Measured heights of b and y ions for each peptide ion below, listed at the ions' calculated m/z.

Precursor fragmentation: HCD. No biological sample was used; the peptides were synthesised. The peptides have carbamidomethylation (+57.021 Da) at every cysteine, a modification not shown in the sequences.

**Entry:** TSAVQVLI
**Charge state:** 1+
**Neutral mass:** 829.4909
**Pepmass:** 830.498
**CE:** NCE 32
|m/z (Th)|height|Annotation|
|:---|:---|:---|
|487.25|999|b5|
|359.19|839|b4|
|260.12|689|b3|
|586.32|519|b6|
|699.40|180|b7|
|245.19|150|y2|
|189.09|120|b2|

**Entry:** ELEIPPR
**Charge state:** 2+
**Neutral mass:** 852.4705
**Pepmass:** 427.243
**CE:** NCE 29
|m/z (Th)|height|Annotation|
|:---|:---|:---|
|369.22|999|y3|
|611.35|370|y5|
|482.31|260|y4|
|175.12|170|y1|
|243.13|120|b2|
|272.17|60|y2|
|372.18|60|b3|
|724.44|10|y6|

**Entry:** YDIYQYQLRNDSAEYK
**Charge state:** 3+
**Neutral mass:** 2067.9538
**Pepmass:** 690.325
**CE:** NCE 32
|m/z (Th)|height|Annotation|
|:---|:---|:---|
|839.40|999|y13^2|
|279.10|969|b2|
|310.18|819|y2|
|757.87|539|y12^2|
|147.11|480|y1|
|895.94|470|y14^2|
|693.84|420|y11^2|
|953.45|350|y15^2|
|597.29|240|y5|
|392.18|200|b3|
|1386.66|120|y11|
|612.30|110|y10^2|
|439.22|100|y3|
|510.26|70|y4|
|982.46|70|y8|
|1095.54|60|y9|
|1223.60|60|y10|
|548.28|50|y9^2|
|1514.72|50|y12|
|491.73|40|y8^2|
|826.36|40|y7|
|683.30|20|b5|

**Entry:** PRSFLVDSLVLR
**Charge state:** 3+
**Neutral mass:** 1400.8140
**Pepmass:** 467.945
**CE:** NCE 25
|m/z (Th)|height|Annotation|
|:---|:---|:---|
|601.35|999|b5|
|702.41|809|y6|
|387.27|619|y3|
|587.39|400|y5|
|488.26|250|b4|
|500.36|230|y4|
|700.41|210|b6|
|408.22|200|b7^2|
|288.20|180|y2|
|301.18|140|b5^2|
|815.44|110|b7|
|801.48|100|y7|
|451.74|90|b8^2|
|902.47|80|b8|
|350.71|70|b6^2|
|175.12|60|y1|
|250.68|30|y4^2|
|294.20|30|y5^2|
|244.63|20|b4^2|
|351.71|20|y6^2|
|1015.56|20|b9|
|254.16|10|b2|
|401.25|10|y7^2|

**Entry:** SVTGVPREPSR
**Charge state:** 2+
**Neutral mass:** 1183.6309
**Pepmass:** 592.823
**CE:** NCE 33
|m/z (Th)|height|Annotation|
|:---|:---|:---|
|359.20|999|y3|
|175.12|605|y1|
|826.44|605|b8|
|187.11|422|b2|
|345.18|310|b4|
|1010.53|295|b10|
|499.77|267|y9^2|
|741.40|267|y6|
|371.20|225|y6^2|
|449.25|113|y8^2|
|488.25|113|y4|
|697.40|113|b7|
|444.25|98|b5|
|288.16|84|b3|
|420.74|70|y7^2|
|897.49|70|y8|
|998.54|70|y9|
|549.31|56|y10^2|